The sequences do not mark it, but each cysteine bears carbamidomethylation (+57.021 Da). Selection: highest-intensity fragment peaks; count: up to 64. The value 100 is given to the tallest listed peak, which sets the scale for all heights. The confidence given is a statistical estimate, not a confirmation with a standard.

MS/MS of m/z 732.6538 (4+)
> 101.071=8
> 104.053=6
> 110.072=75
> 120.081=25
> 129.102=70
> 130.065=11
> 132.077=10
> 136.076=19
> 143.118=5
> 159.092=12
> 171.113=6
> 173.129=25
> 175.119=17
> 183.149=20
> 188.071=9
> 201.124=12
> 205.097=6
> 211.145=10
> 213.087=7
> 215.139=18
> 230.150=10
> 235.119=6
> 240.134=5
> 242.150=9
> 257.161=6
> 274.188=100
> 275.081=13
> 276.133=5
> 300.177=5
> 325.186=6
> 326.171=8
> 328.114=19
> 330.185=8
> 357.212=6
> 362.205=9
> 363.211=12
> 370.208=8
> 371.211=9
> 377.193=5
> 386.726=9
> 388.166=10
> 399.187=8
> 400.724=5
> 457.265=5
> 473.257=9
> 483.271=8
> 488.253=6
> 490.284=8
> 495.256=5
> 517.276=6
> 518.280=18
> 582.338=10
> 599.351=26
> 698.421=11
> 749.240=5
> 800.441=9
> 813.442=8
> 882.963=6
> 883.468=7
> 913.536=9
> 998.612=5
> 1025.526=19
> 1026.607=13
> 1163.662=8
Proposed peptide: GYRNPVLLLHPLGGWTKPDDVPLDVR 0.90
PTMs: none; Monoisotopic mass: 2926.5817 Da; Precursor mass error: +1.5 ppm; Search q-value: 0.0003; Observed mass: 2926.586 Da; Order not fixed by the main ion series: G1-R3, N4-L7, P11-K17, P18-D19, P22-D24
Identified fragments: 274.188 y2; 110.072 immonium H; 599.351 y5; 183.149 int PL-CO; 328.114 int PDD; 1025.526 y9; 136.076 immonium Y; 175.119 y1; 1026.607 b9; 159.092 immonium W; 698.421 y6; 582.338 b10++; 211.145 int PL; 230.150 int TK; 913.536 b8; 800.441 b7; 1163.662 b10; 326.171 int PLD; 813.442 y7; 883.468 y16++ iso1; 213.087 int PD; 171.113 int LG; 235.119 int HP; 882.963 y16++; 325.186 int PLGG; 257.161 y2-NH3; 300.177 y5++; 143.118 int LG-CO; 400.724 b7++; 457.265 b8++; 377.193 b3; 998.612 a9

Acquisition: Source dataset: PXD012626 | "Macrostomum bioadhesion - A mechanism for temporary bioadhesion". This one is from Macrostomum lignano. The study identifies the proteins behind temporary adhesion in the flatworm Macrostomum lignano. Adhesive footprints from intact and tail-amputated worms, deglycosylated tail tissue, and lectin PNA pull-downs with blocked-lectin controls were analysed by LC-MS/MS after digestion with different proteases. Recorded for this sample: strain: DV1. For digestion, trypsin was used. Tandem mass spectra were obtained on Q Exactive by means of HCD fragmentation.